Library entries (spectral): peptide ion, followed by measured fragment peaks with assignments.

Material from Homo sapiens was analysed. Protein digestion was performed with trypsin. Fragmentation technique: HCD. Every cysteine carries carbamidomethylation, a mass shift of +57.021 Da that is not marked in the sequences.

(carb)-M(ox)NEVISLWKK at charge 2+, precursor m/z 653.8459
99.056	33	?
103.799	8	?
110.072	24	?
112.086	7	?
115.051	12	?
120.081	67	?
129.102	100	y1-H2O
130.086	35	y1-NH3
136.076	49	?
147.113	38	y1
155.081	7	?
159.091	31	immonium W
172.072	7	?
173.129	9	?
175.119	53	?
185.130	7	?
185.165	9	?
191.048	91	b1
199.180	7	?
201.123	8	?
224.065	7	?
233.777	8	?
244.093	13	?
248.160	11	?
257.198	9	y2-H2O
275.207	33	y2
278.114	10	?
285.011	7	?
288.064	44	b2-NH3
288.093	7	?
298.155	14	?
315.179	9	?
343.157	8	internal-NEV
372.086	28	?
375.107	10	?
379.110	9	?
379.159	7	?
400.085	7	?
401.089	7	?
407.152	8	?
413.275	9	internal-VISL
417.108	31	b3-NH3
434.135	14	b3
453.141	10	?
461.284	33	y3
557.229	11	?
577.584	9	?
583.253	12	?
583.581	8	?
588.913	11	?
589.245	10	?
592.254	13	?
661.398	44	y5
724.368	8	?
759.464	12	?
774.483	51	y6
874.556	23	?
955.442	27	?
1152.160	8	?
1169.569	7	?
Confidence in the match: 99%

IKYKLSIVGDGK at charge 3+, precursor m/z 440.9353
129.103	100	y1-H2O
134.994	3	?
141.102	2	?
147.113	5	y1
150.989	2	?
159.113	2	?
173.129	3	internal-LS-CO
186.124	5	y2-H2O
187.108	8	y2-NH3
201.124	7	internal-LS
204.135	61	y2
238.130	9	y5++
242.188	12	b2
247.145	2	?
292.166	11	internal-KY
323.719	3	b5++
347.192	3	?
367.236	2	b6++
376.184	31	y4
387.239	2	b3-H2O
402.938	3	?
403.238	4	y11+++
405.251	6	b3
409.779	14	?
423.777	8	b7++
429.258	3	?
433.759	2	?
434.932	14	precursor-H2O+++
451.231	5	?
452.234	5	?
457.242	5	y5-H2O
458.773	2	y9++
459.313	8	?
473.312	6	b8++
475.253	44	y5
502.793	3	?
531.301	2	y10-H2O++
531.794	2	y10-NH3++
533.346	5	b4
540.310	70	y10++
559.337	25	b10++
579.290	5	?
580.294	12	?
588.337	10	y6
595.350	3	y11-H2O++
595.851	7	?
597.353	3	?
604.358	50	y11++
646.427	3	b5
675.368	16	y7
692.375	5	?
693.382	11	?
704.436	5	?
733.463	11	b6
743.443	5	?
779.402	2	?
780.411	17	?
788.453	23	y8
828.534	2	b7-H2O
832.526	2	?
846.550	6	b7
876.482	12	?
1004.586	2	?
1079.615	2	y10
Confidence in the match: 99%